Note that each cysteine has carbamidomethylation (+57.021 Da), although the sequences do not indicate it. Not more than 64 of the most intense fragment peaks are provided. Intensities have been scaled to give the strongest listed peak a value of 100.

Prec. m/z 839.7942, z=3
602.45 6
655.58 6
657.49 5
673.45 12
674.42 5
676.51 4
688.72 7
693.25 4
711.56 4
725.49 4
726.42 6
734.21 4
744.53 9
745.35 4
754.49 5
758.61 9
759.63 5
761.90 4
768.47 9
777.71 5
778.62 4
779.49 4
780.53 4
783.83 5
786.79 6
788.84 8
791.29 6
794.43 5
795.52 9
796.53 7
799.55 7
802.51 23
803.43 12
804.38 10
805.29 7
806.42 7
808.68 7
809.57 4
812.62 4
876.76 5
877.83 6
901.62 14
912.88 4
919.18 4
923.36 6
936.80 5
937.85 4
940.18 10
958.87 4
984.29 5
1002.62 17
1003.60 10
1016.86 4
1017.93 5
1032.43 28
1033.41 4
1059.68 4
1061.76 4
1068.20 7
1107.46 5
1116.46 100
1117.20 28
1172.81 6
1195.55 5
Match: GASAPAPLLYKEFGITVEAVVDAAK (prob. 90%)
Modified residues: none
Elemental formula: C116H185N27O35
Error: +3.2 ppm
Explained intensity: 47%
Bonds covered: 9 of 24
Fragment ions:
  602.45 y(6)
  673.45 y(7)
  802.51 y(8)
  901.62 y(9)
  1002.62 y(10)
  1172.81 y(12)
  1032.43 y(19)++
  1116.46 y(21)++
  744.53 y(21)+++
  768.47 y(22)+++
  758.61 b(15)++
  674.42 y(7) M+1
  803.43 y(8) M+1
  1003.60 y(10) M+1

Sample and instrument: In terms of species, the sample is from Arabidopsis thaliana. Conditions of this sample: strain: Col-0; material: whole seedlings; genotype: wild type; treatment: GFP-Trap pull-down; time: 2 weeks; medium: half-strength MS agar; extract: GFP-Trap co-immunoprecipitate, in-gel trypsin digest. Digestion enzyme: trypsin. For these measurements the instrument was LTQ Orbitrap Velos and fragmentation was done by CID. Fragment masses are of low resolution, good to about 0.5 m/z.